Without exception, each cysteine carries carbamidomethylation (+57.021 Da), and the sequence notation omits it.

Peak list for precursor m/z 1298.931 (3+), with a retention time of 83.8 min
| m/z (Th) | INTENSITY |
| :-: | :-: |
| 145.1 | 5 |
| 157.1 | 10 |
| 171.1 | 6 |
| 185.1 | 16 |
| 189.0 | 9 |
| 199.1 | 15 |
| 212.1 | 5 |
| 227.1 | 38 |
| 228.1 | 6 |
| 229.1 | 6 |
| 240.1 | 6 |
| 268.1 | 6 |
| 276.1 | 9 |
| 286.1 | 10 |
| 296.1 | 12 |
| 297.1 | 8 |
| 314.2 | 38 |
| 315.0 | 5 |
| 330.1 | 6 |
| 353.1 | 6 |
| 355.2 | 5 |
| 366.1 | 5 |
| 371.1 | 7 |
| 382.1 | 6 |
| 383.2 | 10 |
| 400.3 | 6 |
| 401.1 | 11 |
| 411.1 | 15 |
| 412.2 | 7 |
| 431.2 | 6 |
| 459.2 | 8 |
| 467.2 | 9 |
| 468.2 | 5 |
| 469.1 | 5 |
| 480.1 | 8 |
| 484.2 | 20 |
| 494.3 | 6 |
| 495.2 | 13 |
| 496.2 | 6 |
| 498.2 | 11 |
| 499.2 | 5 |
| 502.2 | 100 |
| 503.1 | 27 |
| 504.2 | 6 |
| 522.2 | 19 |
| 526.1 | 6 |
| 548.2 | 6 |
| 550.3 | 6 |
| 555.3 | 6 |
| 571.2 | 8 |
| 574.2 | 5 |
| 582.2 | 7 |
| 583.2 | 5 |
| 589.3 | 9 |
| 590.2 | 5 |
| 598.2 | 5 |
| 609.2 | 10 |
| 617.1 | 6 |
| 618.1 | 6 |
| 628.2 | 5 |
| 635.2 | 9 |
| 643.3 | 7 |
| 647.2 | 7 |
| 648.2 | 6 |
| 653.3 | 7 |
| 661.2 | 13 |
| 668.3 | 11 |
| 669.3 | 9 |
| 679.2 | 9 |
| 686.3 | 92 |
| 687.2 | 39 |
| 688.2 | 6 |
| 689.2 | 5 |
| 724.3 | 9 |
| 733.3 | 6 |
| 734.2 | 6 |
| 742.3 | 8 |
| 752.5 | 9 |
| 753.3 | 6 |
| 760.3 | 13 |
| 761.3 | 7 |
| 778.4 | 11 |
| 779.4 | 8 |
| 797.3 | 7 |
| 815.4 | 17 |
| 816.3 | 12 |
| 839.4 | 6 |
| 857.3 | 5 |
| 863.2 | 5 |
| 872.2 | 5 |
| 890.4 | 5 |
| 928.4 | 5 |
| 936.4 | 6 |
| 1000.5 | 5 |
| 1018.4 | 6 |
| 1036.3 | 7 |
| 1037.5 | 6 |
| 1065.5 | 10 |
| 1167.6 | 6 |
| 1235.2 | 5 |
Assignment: ALTYTEVEECGCAGLQCDSPGGLGLSAVALEPSPESGL (prob. 0.90)
Modifications: only the fixed ones | Intensity explained: 43% | Bonds covered: 12 of 37 | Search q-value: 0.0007 | Cleavage: one end was not made by the enzyme
Ion assignments: y5 (502.2); y7 (686.3); y7 iso1 (687.2); y5 iso1 (503.1); y5-H2O (484.2); y8 (815.4); b2 (185.1); b6-H2O (661.2); b7-H2O (760.3); y7-H2O (668.3); b7 (778.4); a2 (157.1); b3 (286.1); y3 (276.1); y2 (189.0); b6 (679.2); y6 (589.3); y6-H2O (571.2); b7-H2O iso1 (761.3); y8-H2O (797.3); y2-H2O (171.1); b4-H2O (431.2); b5 (550.3); y9 (928.4)

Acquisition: Cleaved with trypsin. Fragmentation technique: HCD. MS2 resolution: low (0.5 m/z tolerance).